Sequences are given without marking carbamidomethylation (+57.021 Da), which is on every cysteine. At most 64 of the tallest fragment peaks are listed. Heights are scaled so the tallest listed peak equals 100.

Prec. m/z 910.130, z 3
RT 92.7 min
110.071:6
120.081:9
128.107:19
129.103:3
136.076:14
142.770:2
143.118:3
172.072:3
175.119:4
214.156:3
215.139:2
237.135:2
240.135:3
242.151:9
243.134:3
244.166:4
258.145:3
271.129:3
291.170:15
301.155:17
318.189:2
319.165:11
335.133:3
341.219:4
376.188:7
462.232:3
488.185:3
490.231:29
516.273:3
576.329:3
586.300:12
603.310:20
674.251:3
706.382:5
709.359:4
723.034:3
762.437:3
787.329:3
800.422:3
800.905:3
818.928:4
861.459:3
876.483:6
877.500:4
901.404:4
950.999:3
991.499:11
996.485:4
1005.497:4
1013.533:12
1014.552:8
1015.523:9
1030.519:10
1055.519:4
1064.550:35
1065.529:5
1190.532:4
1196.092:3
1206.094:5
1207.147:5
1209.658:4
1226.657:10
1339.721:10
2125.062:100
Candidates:
  [Acetyl]-LYGNLPECTDAIINVHGIFIEAAR | tentative, 40%
Fragment matches: 175.119 y1 | 706.382 y6 | 876.483 y8 | 1013.533 y9 | 1226.657 y11 | 1339.721 y12 | 762.437 y14 2+ | 319.165 b2 | 376.188 b3 | 490.231 b4 | 603.310 b5 | 1209.658 y11-NH3 | 861.459 y16-H2O 2+ | 301.155 b2-H2O | 128.107 a1 | 291.170 a2 | 462.232 a4 | 335.133 internal-YGN | 341.219 internal-IIN | 110.071 imm(H) | 120.081 imm(F) | 136.076 imm(Y)

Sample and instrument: This sample is of Drosophila melanogaster origin. Sample details: strain: w1118; material: sperm from seminal vesicles; time: 7 days old; medium: cornmeal medium. The peptides come from proteins digested with trypsin. Recorded on Q Exactive.